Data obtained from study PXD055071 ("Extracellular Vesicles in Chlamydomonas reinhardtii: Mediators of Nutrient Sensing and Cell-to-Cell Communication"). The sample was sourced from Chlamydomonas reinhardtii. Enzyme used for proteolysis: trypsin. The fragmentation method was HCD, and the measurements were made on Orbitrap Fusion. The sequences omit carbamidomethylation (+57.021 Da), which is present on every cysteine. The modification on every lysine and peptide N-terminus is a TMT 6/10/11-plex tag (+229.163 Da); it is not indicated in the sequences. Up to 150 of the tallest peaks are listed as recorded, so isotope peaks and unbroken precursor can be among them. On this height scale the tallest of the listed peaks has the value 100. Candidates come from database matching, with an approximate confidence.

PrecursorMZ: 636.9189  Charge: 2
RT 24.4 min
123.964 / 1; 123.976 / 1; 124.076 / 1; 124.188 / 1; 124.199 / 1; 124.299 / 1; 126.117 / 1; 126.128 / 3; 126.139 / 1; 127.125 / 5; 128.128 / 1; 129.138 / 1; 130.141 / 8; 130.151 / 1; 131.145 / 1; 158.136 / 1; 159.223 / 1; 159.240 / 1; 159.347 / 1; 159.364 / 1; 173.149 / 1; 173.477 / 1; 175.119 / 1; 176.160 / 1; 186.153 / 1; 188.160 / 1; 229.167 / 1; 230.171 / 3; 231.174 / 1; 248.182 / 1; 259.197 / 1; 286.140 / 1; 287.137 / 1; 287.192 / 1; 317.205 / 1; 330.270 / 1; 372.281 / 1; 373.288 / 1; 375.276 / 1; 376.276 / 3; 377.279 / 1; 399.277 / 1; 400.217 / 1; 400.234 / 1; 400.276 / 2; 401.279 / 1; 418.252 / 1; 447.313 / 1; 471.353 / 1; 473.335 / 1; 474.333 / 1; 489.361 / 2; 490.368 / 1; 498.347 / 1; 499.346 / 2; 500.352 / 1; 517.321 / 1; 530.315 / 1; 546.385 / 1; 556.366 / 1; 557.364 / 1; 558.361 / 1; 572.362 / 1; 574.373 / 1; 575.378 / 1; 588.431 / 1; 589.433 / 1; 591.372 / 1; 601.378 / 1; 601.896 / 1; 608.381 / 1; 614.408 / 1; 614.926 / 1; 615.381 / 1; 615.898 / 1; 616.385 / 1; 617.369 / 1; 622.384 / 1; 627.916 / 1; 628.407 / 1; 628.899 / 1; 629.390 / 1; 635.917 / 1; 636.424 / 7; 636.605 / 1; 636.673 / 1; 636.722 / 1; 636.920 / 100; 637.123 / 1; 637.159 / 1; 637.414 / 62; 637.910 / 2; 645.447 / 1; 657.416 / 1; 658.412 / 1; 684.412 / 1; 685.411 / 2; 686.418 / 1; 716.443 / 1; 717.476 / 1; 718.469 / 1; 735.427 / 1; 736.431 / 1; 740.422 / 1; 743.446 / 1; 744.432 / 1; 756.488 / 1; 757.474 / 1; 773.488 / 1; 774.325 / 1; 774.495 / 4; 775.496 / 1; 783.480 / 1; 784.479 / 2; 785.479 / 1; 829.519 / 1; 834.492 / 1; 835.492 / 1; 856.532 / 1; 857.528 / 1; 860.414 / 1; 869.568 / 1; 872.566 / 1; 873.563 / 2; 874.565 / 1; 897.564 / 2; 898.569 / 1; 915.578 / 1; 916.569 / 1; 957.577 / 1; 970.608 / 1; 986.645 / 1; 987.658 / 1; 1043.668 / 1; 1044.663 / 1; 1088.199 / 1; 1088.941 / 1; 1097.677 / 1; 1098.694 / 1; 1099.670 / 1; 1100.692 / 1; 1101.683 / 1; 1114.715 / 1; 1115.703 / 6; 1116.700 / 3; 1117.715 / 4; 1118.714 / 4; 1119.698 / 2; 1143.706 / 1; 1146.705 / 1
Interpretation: GLVGEVIK
Confidence: 99%
Mods: only the fixed ones
Error: +1.1 ppm
Intensity explained: 59%
Cleavages seen: 7 of 7
Organism: Chlamydomonas reinhardtii
Precursor neutral mass: 1271.823 Da
Order taken from the database: none
Peak identities:
ion	m/z
reporter	126.117
reporter	126.128
reporter	127.125
reporter	128.128
reporter	129.138
reporter	130.141
reporter	131.145
tag ion	230.171
tag ion M+1	231.174
a1	259.197
internal-VGE	286.140
b1	287.192
a2	372.281
a2 M+1	373.288
y1	376.276
y1 M+1	377.279
b2	400.276
b2 M+1	401.279
a3	471.353
y2	489.361
y2 M+1	490.368
b3	499.346
b3 M+1	500.352
b4	556.366
b4 M+1	557.364
y3	588.431
y3 M+1	589.433
p-H2O 2+	627.916
p-NH3 2+	628.407
p 2+	636.920
a5	657.416
b5	685.411
b5 M+1	686.418
y4	717.476
y5-H2O	756.488
y5-NH3	757.474
y5	774.495
y5 M+1	775.496
b6	784.479
b6 M+1	785.479
y6-NH3	856.532
a7	869.568
y6	873.563
y6 M+1	874.565
b7	897.564
b7 M+1	898.569
y7	986.645